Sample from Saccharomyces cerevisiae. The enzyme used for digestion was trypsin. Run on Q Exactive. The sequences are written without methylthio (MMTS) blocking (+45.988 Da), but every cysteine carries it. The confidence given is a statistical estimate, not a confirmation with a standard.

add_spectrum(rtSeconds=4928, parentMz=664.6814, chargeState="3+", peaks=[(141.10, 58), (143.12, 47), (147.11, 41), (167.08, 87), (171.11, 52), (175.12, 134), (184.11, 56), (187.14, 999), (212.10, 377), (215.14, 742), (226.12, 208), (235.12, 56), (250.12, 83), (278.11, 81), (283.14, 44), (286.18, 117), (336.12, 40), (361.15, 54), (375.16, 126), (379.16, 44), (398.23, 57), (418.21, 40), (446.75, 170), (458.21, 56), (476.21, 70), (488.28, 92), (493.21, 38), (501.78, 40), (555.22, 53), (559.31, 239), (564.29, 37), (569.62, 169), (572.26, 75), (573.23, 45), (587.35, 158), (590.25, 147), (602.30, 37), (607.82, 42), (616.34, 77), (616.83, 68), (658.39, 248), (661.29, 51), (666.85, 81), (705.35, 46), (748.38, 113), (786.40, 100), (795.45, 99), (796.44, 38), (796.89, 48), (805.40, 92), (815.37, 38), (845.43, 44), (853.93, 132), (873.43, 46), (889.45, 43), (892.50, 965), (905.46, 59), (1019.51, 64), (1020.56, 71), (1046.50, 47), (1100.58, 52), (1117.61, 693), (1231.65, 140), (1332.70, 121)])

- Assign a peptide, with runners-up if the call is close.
  TLAPNYTNPQPHAVLAER (99%)

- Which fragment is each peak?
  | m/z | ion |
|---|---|
| 175.12 | y1 |
| 488.28 | y4 |
| 587.35 | y5 |
| 658.39 | y6 |
| 795.45 | y7 |
| 398.23 | y7++ |
| 892.50 | y8 |
| 446.75 | y8++ |
| 1020.56 | y9 |
| 1117.61 | y10 |
| 559.31 | y10++ |
| 1231.65 | y11 |
| 1332.70 | y12 |
| 666.85 | y12++ |
| 748.38 | y13++ |
| 805.40 | y14++ |
| 853.93 | y15++ |
| 569.62 | y15+++ |
| 889.45 | y16++ |
| 215.14 | b2 |
| 286.18 | b3 |
| 501.78 | y9-H2O++ |
| 1100.58 | y10-NH3 |
| 607.82 | y11-NH3++ |
| 796.89 | y14-NH3++ |
| 845.43 | y15-NH3++ |
| 187.14 | a2 |
| 143.12 | int(AV-CO) |
| 171.11 | int(AV) |
| 184.11 | int(PN-CO) |
| 212.10 | int(PN) |
| 226.12 | int(PQ) |
| 235.12 | int(PH) |
| 250.12 | int(NY-CO) |
| 278.11 | int(NY) |
| 283.14 | int(APN) |
| 361.15 | int(NYT-H2O) |
| 379.16 | int(NYT) |
| 476.21 | int(PNYT) |
| 493.21 | int(NYTN) |
| 590.25 | int(PNYTN) |